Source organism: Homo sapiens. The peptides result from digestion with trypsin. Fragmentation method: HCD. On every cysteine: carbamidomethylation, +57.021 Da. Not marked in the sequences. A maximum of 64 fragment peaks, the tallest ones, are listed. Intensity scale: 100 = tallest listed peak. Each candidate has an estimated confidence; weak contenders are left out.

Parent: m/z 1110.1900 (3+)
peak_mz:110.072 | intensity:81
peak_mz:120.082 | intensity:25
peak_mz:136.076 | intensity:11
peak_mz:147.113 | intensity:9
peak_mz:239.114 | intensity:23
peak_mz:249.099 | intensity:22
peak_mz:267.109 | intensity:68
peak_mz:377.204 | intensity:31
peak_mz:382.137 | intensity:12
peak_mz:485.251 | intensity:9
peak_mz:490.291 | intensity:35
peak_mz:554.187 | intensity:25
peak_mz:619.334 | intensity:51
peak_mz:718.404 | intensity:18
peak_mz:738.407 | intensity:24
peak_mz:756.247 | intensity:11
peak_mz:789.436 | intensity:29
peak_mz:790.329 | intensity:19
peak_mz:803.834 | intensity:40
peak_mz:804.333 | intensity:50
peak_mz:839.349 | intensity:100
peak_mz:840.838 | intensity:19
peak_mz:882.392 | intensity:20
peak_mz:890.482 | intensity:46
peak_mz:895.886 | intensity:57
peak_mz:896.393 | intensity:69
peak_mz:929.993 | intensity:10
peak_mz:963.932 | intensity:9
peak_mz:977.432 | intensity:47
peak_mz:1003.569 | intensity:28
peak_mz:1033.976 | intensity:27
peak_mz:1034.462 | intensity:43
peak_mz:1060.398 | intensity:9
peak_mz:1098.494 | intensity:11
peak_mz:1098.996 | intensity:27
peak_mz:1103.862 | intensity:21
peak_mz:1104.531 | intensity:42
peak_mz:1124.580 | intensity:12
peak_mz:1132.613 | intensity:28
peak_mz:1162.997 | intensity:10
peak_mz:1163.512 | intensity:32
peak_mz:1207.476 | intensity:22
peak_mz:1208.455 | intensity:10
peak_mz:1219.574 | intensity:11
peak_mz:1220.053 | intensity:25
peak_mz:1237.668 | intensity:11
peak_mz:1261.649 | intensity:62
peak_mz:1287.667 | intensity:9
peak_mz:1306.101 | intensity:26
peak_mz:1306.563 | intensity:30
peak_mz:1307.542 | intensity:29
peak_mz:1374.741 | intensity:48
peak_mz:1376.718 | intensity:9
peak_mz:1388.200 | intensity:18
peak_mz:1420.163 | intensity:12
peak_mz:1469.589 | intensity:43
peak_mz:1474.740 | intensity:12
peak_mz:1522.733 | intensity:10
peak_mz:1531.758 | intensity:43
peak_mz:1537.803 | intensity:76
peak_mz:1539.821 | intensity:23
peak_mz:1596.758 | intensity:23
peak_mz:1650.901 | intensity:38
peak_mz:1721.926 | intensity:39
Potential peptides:
#1 HEDGDSN[Deamidated]GTFFVYHAIYLEELTAVELTEK (95%)
Modifications: deamidation on N7; Calculated mass: 3327.5459 Da; Share of listed intensity explained: 67%; Taxon: Homo sapiens
Fragment annotation: {"immonium H": 110.072, "immonium F": 120.082, "immonium Y": 136.076, "y1": 147.113, "a2": 239.114, "b2-H2O": 249.099, "b2": 267.109, "y3": 377.204, "b3": 382.137, "int(YHAI)": 485.251, "y4": 490.291, "b5": 554.187, "y5": 619.334, "y6": 718.404, "b7": 756.247, "y7": 789.436, "b14^2+": 804.333, "y8": 890.482, "b16^2+": 896.393, "y16^2+": 929.993, "y9": 1003.569, "b18^2+": 1034.462, "b19^2+": 1098.996, "precursor-NH3^3+": 1104.531, "y10": 1132.613, "b20^2+": 1163.512, "b11": 1208.455, "b21^2+": 1220.053, "y11": 1261.649, "b23^2+": 1306.101, "b12": 1307.542, "y12": 1374.741, "y24^2+": 1388.200, "b25^2+": 1420.163, "y27-H2O^2+": 1522.733, "y27^2+": 1531.758, "y13": 1537.803, "y14": 1650.901, "y15": 1721.926}